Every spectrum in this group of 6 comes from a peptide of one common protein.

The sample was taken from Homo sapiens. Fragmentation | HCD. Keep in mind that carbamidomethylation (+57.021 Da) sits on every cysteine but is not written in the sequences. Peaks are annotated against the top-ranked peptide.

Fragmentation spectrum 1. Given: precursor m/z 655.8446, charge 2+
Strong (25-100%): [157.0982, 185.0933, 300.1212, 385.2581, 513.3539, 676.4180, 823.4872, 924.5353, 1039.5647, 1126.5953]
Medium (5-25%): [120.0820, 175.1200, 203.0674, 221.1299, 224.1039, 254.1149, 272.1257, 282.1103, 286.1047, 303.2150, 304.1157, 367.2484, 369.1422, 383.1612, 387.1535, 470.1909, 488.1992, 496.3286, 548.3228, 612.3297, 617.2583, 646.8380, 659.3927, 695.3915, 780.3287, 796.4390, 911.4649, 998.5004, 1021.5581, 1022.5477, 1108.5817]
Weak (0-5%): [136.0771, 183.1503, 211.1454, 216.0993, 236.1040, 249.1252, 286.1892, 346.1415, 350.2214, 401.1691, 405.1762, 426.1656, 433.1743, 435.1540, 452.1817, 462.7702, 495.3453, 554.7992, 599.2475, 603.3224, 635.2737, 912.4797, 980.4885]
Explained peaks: 303.2150 -> y2+, 513.3539 -> y4+, 676.4180 -> y5+, 823.4872 -> y6+, 924.5353 -> y7+, 462.7702 -> y7++, 1039.5647 -> y8+, 1126.5953 -> y9+, 612.3297 -> y10++, 185.0933 -> b2+, 272.1257 -> b3+, 387.1535 -> b4+, 488.1992 -> b5+, 635.2737 -> b6+, 286.1892 -> y2-NH3+, 495.3453 -> y4-H2O+, 496.3286 -> y4-NH3+, 659.3927 -> y5-NH3+, 1021.5581 -> y8-H2O+, 1108.5817 -> y9-H2O+, 554.7992 -> y9-H2O++, 603.3224 -> y10-H2O++, 254.1149 -> b3-H2O+, 369.1422 -> b4-H2O+, 470.1909 -> b5-H2O+, 617.2583 -> b6-H2O+, 780.3287 -> b7-H2O+, 157.0982 -> a2+, 646.8380 -> p-H2O++, 183.1503 -> PI-CO internal, 203.0674 -> SD internal, 211.1454 -> PI internal, 221.1299 -> TF-CO internal, 249.1252 -> TF internal, 282.1103 -> PSD-H2O internal, 286.1047 -> SDT-H2O internal, 300.1212 -> PSD internal, 304.1157 -> SDT internal, 367.2484 -> PIR internal, 401.1691 -> PSDT internal, 120.0820 -> imm. F, 136.0771 -> imm. Y
Hits: {"SPSDTFYPIRK": "99%"}

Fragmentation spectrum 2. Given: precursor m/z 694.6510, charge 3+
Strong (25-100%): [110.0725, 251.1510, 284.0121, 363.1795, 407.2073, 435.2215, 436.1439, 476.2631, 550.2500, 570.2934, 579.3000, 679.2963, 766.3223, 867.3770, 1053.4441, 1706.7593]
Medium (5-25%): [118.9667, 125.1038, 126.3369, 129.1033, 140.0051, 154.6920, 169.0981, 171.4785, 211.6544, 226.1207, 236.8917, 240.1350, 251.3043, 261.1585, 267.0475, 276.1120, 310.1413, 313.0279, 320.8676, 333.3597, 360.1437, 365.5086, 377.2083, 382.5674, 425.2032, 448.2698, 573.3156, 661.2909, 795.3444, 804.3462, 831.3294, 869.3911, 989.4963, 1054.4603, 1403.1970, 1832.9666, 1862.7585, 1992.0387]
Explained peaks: 261.1585 -> y2+, 435.2215 -> y4+, 550.2500 -> y5+, 679.2963 -> y6+, 766.3223 -> y7+, 867.3770 -> y8+, 1053.4441 -> y10+, 226.1207 -> b2+, 363.1795 -> b3+, 476.2631 -> b4+, 573.3156 -> b5+, 129.1033 -> y1-H2O+, 661.2909 -> y6-H2O+, 795.3444 -> y15-NH3++, 377.2083 -> b7-H2O++, 448.2698 -> a4+, 360.1437 -> TEE internal, 425.2032 -> PPTE internal, 110.0725 -> imm. H
Hits: {"PQHLPPTEEGETSEDSSNK": "99%"}

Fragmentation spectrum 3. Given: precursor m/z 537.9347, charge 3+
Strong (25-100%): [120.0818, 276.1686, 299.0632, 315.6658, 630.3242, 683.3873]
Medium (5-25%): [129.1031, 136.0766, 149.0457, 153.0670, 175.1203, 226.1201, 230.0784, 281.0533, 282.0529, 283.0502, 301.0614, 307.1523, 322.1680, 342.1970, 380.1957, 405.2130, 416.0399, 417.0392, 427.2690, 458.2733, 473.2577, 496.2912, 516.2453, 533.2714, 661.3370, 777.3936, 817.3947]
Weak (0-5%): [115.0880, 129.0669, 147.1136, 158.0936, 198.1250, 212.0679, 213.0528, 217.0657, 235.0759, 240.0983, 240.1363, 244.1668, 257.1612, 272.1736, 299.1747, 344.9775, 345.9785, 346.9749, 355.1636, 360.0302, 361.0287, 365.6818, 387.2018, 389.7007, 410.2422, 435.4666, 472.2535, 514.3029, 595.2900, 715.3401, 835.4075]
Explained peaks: 175.1203 -> y1+, 276.1686 -> y2+, 405.2130 -> y3+, 533.2714 -> y4+, 630.3242 -> y5+, 315.6658 -> y5++, 777.3936 -> y6+, 257.1612 -> b2+, 427.2690 -> b4+, 514.3029 -> b5+, 661.3370 -> b6+, 835.4075 -> b8+, 158.0936 -> y1-NH3+, 387.2018 -> y3-H2O+, 516.2453 -> y4-NH3+, 307.1523 -> y5-NH3++, 380.1957 -> y6-H2O++, 240.1363 -> b2-NH3+, 410.2422 -> b4-NH3+, 496.2912 -> b5-H2O+, 322.1680 -> b6-H2O++, 365.6818 -> b7-H2O++, 817.3947 -> b8-H2O+, 595.2900 -> b11-H2O++, 198.1250 -> PQ-CO internal, 217.0657 -> SM[Oxidation]-H2O internal, 226.1201 -> PQ internal, 235.0759 -> SM[Oxidation] internal, 299.1747 -> QAV internal, 355.1636 -> PQE internal, 120.0818 -> imm. F
Hits: {"KQAVSM[Oxidation]SSFPQETR": "99%"}

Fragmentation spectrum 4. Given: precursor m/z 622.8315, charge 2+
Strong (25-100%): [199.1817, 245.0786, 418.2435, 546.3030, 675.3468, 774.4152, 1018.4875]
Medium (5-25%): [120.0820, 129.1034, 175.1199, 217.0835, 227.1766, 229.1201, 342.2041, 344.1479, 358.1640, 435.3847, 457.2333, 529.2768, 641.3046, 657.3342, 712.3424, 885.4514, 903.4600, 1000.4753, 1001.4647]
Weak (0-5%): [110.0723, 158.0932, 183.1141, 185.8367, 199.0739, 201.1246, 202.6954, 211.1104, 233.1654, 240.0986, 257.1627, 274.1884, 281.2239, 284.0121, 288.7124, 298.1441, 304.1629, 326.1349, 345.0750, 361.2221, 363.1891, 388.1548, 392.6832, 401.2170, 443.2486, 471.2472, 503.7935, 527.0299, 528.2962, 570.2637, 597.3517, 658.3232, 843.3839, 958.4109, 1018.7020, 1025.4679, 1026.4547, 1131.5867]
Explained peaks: 175.1199 -> y1+, 274.1884 -> y2+, 361.2221 -> y3+, 418.2435 -> y4+, 546.3030 -> y5+, 675.3468 -> y6+, 774.4152 -> y7+, 903.4600 -> y8+, 1018.4875 -> y9+, 227.1766 -> b2+, 342.2041 -> b3+, 471.2472 -> b4+, 158.0932 -> y1-NH3+, 257.1627 -> y2-NH3+, 401.2170 -> y4-NH3+, 528.2962 -> y5-H2O+, 529.2768 -> y5-NH3+, 657.3342 -> y6-H2O+, 658.3232 -> y6-NH3+, 885.4514 -> y8-H2O+, 1000.4753 -> y9-H2O+, 1001.4647 -> y9-NH3+, 199.1817 -> a2+, 201.1246 -> LD-CO internal, 217.0835 -> DE-CO internal, 229.1201 -> LD internal, 245.0786 -> DE internal, 326.1349 -> DEV-H2O internal, 344.1479 -> DEV internal, 358.1640 -> LDE internal, 457.2333 -> LDEV internal
Hits: {"LLDEVEQGSVR": "99%"}

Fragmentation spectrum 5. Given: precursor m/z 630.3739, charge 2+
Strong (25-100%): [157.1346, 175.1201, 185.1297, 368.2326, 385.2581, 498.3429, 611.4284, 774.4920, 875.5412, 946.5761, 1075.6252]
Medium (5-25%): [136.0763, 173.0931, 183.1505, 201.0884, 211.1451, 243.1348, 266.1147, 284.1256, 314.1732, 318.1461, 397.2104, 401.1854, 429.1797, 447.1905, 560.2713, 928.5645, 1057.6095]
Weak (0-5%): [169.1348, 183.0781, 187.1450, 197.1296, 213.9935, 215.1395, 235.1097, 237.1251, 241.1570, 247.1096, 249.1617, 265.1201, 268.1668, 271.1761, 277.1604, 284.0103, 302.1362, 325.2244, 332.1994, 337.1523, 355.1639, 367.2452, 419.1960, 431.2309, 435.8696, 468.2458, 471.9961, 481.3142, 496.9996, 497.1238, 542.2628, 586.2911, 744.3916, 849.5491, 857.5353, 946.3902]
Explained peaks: 175.1201 -> y1+, 385.2581 -> y3+, 498.3429 -> y4+, 611.4284 -> y5+, 774.4920 -> y6+, 875.5412 -> y7+, 946.5761 -> y8+, 1075.6252 -> y9+, 185.1297 -> b2+, 314.1732 -> b3+, 271.1761 -> y2-NH3+, 367.2452 -> y3-H2O+, 368.2326 -> y3-NH3+, 481.3142 -> y4-NH3+, 857.5353 -> y7-H2O+, 928.5645 -> y8-H2O+, 1057.6095 -> y9-H2O+, 468.2458 -> b5-H2O+, 744.3916 -> b7-H2O+, 157.1346 -> a2+, 173.0931 -> AT internal, 183.0781 -> EA-H2O internal, 183.1505 -> LP-CO internal, 201.0884 -> EA internal, 211.1451 -> LP internal, 215.1395 -> LE-CO internal, 237.1251 -> TY-CO internal, 243.1348 -> LE internal, 247.1096 -> TY-H2O internal, 265.1201 -> TY internal, 284.1256 -> EAT-H2O internal, 302.1362 -> EAT internal, 136.0763 -> imm. Y
Hits: {"ALEATYLLPLR": "99%"}

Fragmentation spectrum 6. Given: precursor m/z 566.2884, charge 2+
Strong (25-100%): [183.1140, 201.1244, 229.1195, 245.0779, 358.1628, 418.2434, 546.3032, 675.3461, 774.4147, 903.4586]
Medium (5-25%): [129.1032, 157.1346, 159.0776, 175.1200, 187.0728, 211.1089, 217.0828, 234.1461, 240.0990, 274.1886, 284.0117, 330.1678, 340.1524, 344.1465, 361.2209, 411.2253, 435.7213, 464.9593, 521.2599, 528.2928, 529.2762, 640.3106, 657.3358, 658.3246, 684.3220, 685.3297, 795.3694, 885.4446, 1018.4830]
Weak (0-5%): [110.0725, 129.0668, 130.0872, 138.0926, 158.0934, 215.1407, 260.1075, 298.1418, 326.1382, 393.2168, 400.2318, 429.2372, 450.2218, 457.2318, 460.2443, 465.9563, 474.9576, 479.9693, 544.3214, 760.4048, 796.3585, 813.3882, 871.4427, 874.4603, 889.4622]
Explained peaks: 175.1200 -> y1+, 274.1886 -> y2+, 361.2209 -> y3+, 418.2434 -> y4+, 546.3032 -> y5+, 675.3461 -> y6+, 774.4147 -> y7+, 903.4586 -> y8+, 1018.4830 -> y9+, 229.1195 -> b2+, 358.1628 -> b3+, 457.2318 -> b4+, 158.0934 -> y1-NH3+, 400.2318 -> y4-H2O+, 528.2928 -> y5-H2O+, 529.2762 -> y5-NH3+, 657.3358 -> y6-H2O+, 658.3246 -> y6-NH3+, 885.4446 -> y8-H2O+, 211.1089 -> b2-H2O+, 340.1524 -> b3-H2O+, 201.1244 -> a2+, 330.1678 -> a3+, 429.2372 -> a4+, 217.0828 -> DE-CO internal, 245.0779 -> DE internal, 326.1382 -> DEV-H2O internal, 344.1465 -> DEV internal
Hits: {"LDEVEQGSVR": "99%"}

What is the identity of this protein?
piRNA biogenesis protein EXD1 (EXD1, Q8NHP7).

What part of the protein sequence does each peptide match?
LLDEVEQGSVR (12-22), LDEVEQGSVR (13-22), ALEATYLLPLR (250-260), PQHLPPTEEGETSEDSSNK (392-410), KQAVSMSSFPQETR (463-476), SPSDTFYPIRK (478-488).

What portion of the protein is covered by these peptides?
Residue count: 66 covered of 514 total (13%).